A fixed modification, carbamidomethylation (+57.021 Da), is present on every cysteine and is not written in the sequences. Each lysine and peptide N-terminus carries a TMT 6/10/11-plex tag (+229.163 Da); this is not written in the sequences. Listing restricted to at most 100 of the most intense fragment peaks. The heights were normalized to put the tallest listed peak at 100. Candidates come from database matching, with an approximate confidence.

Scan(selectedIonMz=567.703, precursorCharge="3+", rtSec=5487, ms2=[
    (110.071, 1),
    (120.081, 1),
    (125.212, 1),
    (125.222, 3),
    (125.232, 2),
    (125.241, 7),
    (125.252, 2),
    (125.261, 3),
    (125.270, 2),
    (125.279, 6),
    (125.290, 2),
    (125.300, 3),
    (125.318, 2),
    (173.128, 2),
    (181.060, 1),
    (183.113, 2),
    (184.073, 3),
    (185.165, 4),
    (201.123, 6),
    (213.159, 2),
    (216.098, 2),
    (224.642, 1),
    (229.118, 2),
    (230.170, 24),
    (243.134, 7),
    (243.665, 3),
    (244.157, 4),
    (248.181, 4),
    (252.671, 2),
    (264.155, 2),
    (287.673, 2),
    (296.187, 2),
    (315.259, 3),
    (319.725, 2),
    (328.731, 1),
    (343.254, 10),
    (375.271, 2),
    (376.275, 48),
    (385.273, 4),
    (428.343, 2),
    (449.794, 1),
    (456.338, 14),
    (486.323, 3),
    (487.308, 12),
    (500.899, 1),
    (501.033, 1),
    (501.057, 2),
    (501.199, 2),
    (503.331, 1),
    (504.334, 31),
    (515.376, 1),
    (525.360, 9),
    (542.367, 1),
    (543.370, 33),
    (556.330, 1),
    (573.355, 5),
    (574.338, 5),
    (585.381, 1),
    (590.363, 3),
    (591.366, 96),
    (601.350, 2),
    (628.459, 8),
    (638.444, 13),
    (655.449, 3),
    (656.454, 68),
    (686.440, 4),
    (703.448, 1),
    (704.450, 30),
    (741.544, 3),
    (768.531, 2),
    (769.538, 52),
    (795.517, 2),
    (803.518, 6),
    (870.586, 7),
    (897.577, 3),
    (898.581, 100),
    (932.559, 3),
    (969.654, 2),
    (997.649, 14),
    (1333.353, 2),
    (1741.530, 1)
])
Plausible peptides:
  LISLLEVLSQK: secure, 99%
Chemical formula: C73[13C]8H143N15[15N]2O21; Monoisotopic mass: 1700.0854 Da; Cleavages seen: 10 of 10; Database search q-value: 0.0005; Neutral mass: 1700.087 Da; Order not shown by the fragments: none
Fragment matches:
173.128 → internal-IS-CO
183.113 → internal-IS-H2O
185.165 → internal-VL-CO
201.123 → internal-IS
213.159 → internal-VL
216.098 → internal-SQ
229.118 → internal-EV
230.170 → tag ion
243.134 → internal-LE
244.157 → y2-NH3++
252.671 → y2++
287.673 → y3-NH3++
296.187 → y3++
315.259 → a1
343.254 → b1
376.275 → y1
428.343 → a2
456.338 → b2
486.323 → y2-H2O
487.308 → y2-NH3
504.334 → y2
515.376 → a3
525.360 → b3-H2O
543.370 → b3
573.355 → y3-H2O
574.338 → y3-NH3
591.366 → y3
628.459 → a4
638.444 → b4-H2O
656.454 → b4
686.440 → y4-H2O
704.450 → y4
741.544 → a5
769.538 → b5
803.518 → y5
870.586 → a6
898.581 → b6
932.559 → y6
969.654 → a7
997.649 → b7

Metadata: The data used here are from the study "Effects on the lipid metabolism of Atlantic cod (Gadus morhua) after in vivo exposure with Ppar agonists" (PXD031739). Organism(s): Gadus morhua. Sample conditions: material: liver. Proteins were cut into peptides with trypsin. Mass spectrometer Q Exactive, fragmentation HCD.